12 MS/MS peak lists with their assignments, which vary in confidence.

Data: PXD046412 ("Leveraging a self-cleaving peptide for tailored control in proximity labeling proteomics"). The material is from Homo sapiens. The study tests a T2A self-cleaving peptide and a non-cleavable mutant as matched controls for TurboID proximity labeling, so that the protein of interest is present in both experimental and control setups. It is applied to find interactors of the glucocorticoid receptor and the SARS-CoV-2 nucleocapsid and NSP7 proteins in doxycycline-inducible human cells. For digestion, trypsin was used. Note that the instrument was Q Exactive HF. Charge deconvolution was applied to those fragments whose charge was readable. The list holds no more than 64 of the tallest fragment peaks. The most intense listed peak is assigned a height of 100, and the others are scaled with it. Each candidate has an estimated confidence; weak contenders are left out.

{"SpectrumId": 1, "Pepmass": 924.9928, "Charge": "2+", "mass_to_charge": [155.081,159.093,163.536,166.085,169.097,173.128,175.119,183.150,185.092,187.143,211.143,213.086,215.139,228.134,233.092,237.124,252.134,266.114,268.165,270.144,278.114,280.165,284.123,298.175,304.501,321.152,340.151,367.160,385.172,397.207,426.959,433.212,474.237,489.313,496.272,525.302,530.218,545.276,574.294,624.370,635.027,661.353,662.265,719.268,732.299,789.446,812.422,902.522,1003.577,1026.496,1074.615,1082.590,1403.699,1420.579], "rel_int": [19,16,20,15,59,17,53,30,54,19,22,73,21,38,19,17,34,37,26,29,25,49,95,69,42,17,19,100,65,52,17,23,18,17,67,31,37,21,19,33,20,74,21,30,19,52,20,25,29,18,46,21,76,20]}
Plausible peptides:
1) DPATYNIATLKPLGEVF (confidence 99%)
Mods: none
Precursor mass error: +2.2 ppm
From protein: DnaJ homolog subfamily C member 13 (DNAJC13, O75165)
Organism: Homo sapiens
Cleavage: one end was not made by the enzyme
Peak labels:
- 166.085: y1
- 185.092: a2
- 213.086: b2
- 252.134: int PAT-H2O
- 266.114: b3-H2O
- 268.165: int PLG
- 270.144: int PAT
- 284.123: b3
- 367.160: b4-H2O
- 385.172: b4
- 397.207: int PLGE
- 496.272: int PLGEV
- 530.218: b5-H2O
- 661.353: y6
- 789.446: y7
- 902.522: y8
- 1003.577: y9
- 1074.615: y10

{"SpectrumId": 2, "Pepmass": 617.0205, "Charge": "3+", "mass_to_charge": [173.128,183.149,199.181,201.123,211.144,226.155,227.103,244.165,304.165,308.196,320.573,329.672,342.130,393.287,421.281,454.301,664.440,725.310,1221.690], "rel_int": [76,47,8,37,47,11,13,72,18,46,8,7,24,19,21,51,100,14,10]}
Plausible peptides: none found

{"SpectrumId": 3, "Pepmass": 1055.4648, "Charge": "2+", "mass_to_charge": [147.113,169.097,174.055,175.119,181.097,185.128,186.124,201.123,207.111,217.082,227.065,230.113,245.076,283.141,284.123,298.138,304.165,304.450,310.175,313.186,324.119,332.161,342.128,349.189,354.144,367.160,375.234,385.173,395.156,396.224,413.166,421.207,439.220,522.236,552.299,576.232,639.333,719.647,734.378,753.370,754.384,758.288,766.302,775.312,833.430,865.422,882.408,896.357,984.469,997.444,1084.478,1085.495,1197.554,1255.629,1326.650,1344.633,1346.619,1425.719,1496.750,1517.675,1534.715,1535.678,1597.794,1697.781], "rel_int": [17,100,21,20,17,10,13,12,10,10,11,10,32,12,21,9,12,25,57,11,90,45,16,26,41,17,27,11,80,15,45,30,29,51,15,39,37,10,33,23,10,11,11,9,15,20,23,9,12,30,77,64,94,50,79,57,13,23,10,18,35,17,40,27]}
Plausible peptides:
1) EDPAYW[Trp->Kynurenin]FLSDENSLEYK (confidence 90%)
Mods: oxidation to kynurenine on W6
Precursor mass error: -3.0 ppm
From protein: SURP and G-patch domain-containing protein 2 (SUGP2, Q8IX01)
Organism: Homo sapiens
Peak labels:
- 147.113: y1
- 169.097: int PA
- 201.123: int LS
- 217.082: a2
- 227.065: b2-H2O
- 245.076: b2
- 284.123: int DPA
- 310.175: y2
- 324.119: b3-H2O
- 332.161: int PAY
- 342.128: b3
- 354.144: int YW[Trp->Kynurenin]
- 385.173: a4
- 395.156: b4-H2O
- 413.166: b4
- 421.207: y3-H2O
- 439.220: y3
- 522.236: int PAYW[Trp->Kynurenin]
- 552.299: y4
- 576.232: b5
- 639.333: y5
- 753.370: y6
- 766.302: b6
- 882.408: y7
- 997.444: y8
- 1084.478: y9
- 1197.554: y10
- 1344.633: y11
- 1517.675: y12-NH3
- 1534.715: y12
- 1697.781: y13

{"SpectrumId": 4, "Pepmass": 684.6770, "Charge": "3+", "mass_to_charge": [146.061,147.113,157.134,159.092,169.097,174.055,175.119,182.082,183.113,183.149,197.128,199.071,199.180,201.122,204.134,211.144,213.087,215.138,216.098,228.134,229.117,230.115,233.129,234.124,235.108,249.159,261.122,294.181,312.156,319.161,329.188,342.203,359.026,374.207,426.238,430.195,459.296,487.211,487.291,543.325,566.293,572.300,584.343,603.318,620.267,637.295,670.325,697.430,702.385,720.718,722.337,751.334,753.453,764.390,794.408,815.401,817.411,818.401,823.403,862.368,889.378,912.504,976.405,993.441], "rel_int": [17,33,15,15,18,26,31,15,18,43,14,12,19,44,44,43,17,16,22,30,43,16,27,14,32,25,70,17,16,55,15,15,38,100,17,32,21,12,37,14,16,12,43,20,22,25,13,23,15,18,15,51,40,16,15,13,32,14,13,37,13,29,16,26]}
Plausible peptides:
1) IPYLPITNFNQNW[Trp->Kynurenin]QDGK (confidence 90%)
Mods: oxidation to kynurenine on W13
Precursor mass error: -1.0 ppm
From protein: Filamin-B (FLNB, O75369)
Organism: Homo sapiens
Peak labels:
- 147.113: y1
- 159.092: imm. W
- 183.149: a2
- 197.128: int IT-H2O
- 204.134: y2
- 211.144: b2
- 215.138: int IT
- 216.098: int TN
- 233.129: int PY-CO
- 261.122: int PY
- 319.161: y3
- 374.207: b3
- 430.195: y4-NH3
- 459.296: a4
- 487.291: b4
- 584.343: b5
- 620.267: y5-NH3
- 637.295: y5
- 697.430: b6
- 751.334: y6
- 862.368: y7-NH3
- 976.405: y8-NH3
- 993.441: y8

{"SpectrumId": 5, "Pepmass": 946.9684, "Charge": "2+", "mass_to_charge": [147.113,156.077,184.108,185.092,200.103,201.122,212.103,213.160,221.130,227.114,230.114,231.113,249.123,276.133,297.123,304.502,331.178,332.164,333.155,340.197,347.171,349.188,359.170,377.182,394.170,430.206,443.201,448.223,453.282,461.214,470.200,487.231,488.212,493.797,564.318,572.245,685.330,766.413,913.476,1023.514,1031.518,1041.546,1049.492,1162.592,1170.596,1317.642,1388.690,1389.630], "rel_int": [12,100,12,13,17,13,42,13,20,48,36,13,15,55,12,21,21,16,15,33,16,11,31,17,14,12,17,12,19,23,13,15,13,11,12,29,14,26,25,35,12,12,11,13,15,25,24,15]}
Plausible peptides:
1) AGTFQAFEQFGQQLLAH (confidence 99%)
Mods: none
Precursor mass error: +0.3 ppm
From protein: Spectrin alpha chain, non-erythrocytic 1 (SPTAN1, Q13813)
Organism: Homo sapiens
Cleavage: one end was not made by the enzyme
Peak labels:
- 156.077: y1
- 200.103: int QA
- 212.103: b3-H2O
- 221.130: int TF-CO
- 227.114: y2
- 230.114: b3
- 231.113: int TF-H2O
- 249.123: int TF
- 276.133: int FQ
- 333.155: int QFG
- 340.197: y3
- 347.171: int FQA
- 349.188: a4
- 359.170: b4-H2O
- 377.182: b4
- 453.282: y4
- 461.214: int QFGQ
- 487.231: b5-H2O
- 488.212: b5-NH3
- 564.318: y5-NH3
- 766.413: y7
- 1041.546: y9
- 1170.596: y10
- 1388.690: y12

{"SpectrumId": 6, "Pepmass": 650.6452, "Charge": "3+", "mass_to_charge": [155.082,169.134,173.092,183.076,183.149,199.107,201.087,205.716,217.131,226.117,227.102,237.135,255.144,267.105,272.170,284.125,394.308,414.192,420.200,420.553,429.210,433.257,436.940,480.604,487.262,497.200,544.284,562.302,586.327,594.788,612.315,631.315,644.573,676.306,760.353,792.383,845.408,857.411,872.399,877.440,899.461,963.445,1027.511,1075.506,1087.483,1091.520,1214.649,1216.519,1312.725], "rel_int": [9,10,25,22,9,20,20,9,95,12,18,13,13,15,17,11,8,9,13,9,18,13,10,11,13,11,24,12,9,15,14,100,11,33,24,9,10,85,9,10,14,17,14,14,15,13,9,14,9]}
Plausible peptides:
1) EATPVVHETEPESGSQPR (confidence 90%)
Mods: none
Precursor mass error: +0.6 ppm
From protein: Protein PRRC2C (PRRC2C, Q9Y520)
Organism: Homo sapiens
Peak labels:
- 173.092: a2
- 183.076: b2-H2O
- 199.107: int TP
- 201.087: b2
- 226.117: int QP
- 227.102: int EP
- 237.135: int VH
- 255.144: y2-NH3
- 272.170: y2
- 284.125: b3-H2O
- 420.200: y8-H2O++
- 429.210: y8++
- 433.257: int PVVH
- 487.262: y4
- 497.200: int HETE
- 544.284: y5
- 631.315: y6
- 760.353: y7
- 845.408: b8-H2O
- 857.411: y8
- 1075.506: b10-H2O

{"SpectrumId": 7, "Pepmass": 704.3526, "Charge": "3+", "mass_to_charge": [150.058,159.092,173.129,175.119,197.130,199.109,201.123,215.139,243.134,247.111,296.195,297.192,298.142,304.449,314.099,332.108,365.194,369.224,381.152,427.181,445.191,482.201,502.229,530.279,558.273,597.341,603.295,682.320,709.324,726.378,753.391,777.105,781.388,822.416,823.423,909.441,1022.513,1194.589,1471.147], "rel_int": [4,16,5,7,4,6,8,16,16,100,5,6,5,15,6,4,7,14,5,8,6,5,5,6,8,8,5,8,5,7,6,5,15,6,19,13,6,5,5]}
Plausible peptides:
1) LEDSLWVSLTDQHVQLPM (confidence 90%)
Mods: none
Precursor mass error: -2.1 ppm
From protein: 3-ketoacyl-CoA thiolase, mitochondrial (ACAA2, P42765)
Organism: Homo sapiens
Cleavage: one end was not made by the enzyme
Peak labels:
- 150.058: y1
- 159.092: imm. W
- 173.129: int SL-CO
- 201.123: int SL
- 215.139: a2
- 243.134: b2
- 247.111: y2
- 314.099: int EDS-H2O
- 332.108: int EDS
- 365.194: int QHV
- 381.152: int DQH
- 427.181: b4-H2O
- 445.191: b4
- 482.201: int TDQH
- 502.229: int DSLW
- 530.279: a5
- 558.273: b5

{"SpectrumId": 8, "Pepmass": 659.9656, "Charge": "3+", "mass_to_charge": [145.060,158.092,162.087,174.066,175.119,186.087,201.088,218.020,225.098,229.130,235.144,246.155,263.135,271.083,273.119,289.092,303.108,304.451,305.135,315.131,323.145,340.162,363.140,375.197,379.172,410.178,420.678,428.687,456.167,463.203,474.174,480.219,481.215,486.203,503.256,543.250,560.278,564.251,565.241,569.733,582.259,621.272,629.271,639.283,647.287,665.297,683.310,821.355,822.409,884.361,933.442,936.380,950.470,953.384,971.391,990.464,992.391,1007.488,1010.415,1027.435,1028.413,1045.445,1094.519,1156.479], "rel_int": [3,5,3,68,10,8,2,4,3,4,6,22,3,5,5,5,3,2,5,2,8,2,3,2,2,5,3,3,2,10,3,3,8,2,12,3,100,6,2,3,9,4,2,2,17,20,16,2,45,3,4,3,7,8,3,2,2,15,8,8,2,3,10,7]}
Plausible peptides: unidentified

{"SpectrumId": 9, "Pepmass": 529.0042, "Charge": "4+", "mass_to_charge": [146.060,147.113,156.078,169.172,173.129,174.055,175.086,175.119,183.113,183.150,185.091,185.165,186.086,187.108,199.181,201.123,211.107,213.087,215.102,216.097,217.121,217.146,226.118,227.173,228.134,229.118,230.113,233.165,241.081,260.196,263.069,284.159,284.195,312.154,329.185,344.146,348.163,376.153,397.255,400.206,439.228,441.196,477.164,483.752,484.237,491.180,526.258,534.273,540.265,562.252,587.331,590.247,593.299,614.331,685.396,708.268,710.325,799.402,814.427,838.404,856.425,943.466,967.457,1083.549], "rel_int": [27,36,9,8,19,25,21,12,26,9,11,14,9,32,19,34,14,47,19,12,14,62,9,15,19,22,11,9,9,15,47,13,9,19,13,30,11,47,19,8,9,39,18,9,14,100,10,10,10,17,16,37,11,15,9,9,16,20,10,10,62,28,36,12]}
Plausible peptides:
1) M[Oxidation]DIDVPDVEVQGPDW[Trp->Kynurenin]HLK (confidence 90%)
Mods: oxidation on M1 and oxidation to kynurenine on W15
Precursor mass error: +2.0 ppm
From protein: Neuroblast differentiation-associated protein AHNAK (AHNAK, Q09666)
Organism: Homo sapiens
Peak labels:
- 147.113: y1
- 260.196: y2
- 263.069: b2
- 312.154: b3-CH4SO
- 344.146: int DID
- 348.163: a3
- 376.153: b3
- 397.255: y3
- 400.206: y6++
- 441.196: int PDVE
- 484.237: y8-NH3++
- 491.180: b4
- 540.265: int PDVEV
- 562.252: a5
- 587.331: y4
- 590.247: b5
- 799.402: y6
- 856.425: y7
- 967.457: y8-NH3
- 1083.549: y9

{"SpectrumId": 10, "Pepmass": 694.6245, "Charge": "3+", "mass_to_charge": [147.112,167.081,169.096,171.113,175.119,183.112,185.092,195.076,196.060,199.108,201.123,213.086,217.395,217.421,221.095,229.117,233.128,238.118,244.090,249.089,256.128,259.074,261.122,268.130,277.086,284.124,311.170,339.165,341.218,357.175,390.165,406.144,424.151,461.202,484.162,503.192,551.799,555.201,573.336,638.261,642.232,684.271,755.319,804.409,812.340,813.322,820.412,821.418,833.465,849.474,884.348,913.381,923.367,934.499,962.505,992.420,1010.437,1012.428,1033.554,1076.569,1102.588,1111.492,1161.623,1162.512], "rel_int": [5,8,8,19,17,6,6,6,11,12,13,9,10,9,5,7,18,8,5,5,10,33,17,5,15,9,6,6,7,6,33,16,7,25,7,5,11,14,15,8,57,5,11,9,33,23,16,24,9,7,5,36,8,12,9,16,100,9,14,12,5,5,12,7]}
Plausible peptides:
1) EM[Oxidation]FPYEASTPTGISASC[Cysteinyl]R (confidence 90%)
Mods: oxidation on M2 and cysteinylation on C17
Precursor mass error: -1.1 ppm
From protein: Lamina-associated polypeptide 2, isoforms beta/gamma (TMPO, P42167)
Organism: Homo sapiens
Peak labels:
- 171.113: int GI
- 175.119: y1
- 183.112: int IS-H2O
- 199.108: int TP
- 201.123: int IS
- 213.086: b2-CH4SO
- 233.128: int PY-CO
- 238.118: int PTG-H2O
- 249.089: a2
- 256.128: int PTG
- 259.074: b2-H2O
- 261.122: int PY
- 277.086: b2
- 357.175: int ASTP
- 390.165: int PYE
- 406.144: b3-H2O
- 424.151: b3
- 461.202: int PYEA
- 484.162: y3
- 503.192: b4-H2O
- 555.201: y4
- 642.232: y5
- 684.271: b5
- 755.319: y6
- 812.340: y7
- 813.322: b6
- 884.348: b7
- 913.381: y8
- 992.420: y9-H2O
- 1010.437: y9
- 1111.492: y10

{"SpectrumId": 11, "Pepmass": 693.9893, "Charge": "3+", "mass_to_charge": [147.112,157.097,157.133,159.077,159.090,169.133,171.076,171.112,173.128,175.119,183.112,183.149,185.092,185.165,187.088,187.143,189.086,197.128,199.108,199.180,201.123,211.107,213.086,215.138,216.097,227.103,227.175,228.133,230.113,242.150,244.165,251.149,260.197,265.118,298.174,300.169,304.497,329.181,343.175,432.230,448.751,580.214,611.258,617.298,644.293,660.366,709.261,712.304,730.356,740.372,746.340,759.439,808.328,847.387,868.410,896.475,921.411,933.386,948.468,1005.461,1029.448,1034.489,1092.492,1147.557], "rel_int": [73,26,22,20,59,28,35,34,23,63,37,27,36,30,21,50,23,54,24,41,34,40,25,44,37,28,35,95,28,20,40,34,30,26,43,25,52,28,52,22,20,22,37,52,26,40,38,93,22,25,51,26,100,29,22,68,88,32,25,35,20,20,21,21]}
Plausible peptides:
1) GMGM[Oxidation]NSPELLLLVENC[Cysteinyl]PK (confidence 25%)
2) GM[Oxidation]GMNSPELLLLVENC[Cysteinyl]PK (confidence 15%)
The doubt is over which residue is modified.
Peak labels (best match):
- 147.112: y1
- 244.165: y2
- 580.214: y4
- 709.261: y5
- 808.328: y6
- 921.411: y7
- 933.386: b9
- 1029.448: b10-NH3
- 1034.489: y8
- 1147.557: y9

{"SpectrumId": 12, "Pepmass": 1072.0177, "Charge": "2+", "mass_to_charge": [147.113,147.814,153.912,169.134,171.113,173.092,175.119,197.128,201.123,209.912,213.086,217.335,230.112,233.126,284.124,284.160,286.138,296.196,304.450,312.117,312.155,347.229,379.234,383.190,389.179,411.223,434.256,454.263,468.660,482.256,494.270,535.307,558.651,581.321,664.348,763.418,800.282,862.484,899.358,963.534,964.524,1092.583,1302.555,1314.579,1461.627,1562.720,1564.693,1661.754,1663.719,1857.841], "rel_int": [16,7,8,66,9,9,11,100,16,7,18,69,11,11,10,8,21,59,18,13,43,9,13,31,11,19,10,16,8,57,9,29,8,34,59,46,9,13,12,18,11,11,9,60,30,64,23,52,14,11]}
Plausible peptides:
1) VADPVVTFC[+119.0041]ETVVETSSLK (confidence 40%)
Peak labels:
- 147.113: y1
- 169.134: int PV-CO
- 171.113: b2
- 197.128: int PV
- 201.123: int VT
- 213.086: int DP
- 284.124: int ADP
- 286.138: b3
- 296.196: int PVV
- 312.155: int DPV
- 347.229: y3
- 383.190: b4
- 411.223: int DPVV
- 434.256: y4
- 454.263: a5
- 482.256: b5
- 535.307: y5
- 581.321: b6
- 664.348: y6
- 763.418: y7
- 862.484: y8
- 963.534: y9
- 1092.583: y10
- 1314.579: y11
- 1562.720: y13
- 1661.754: y14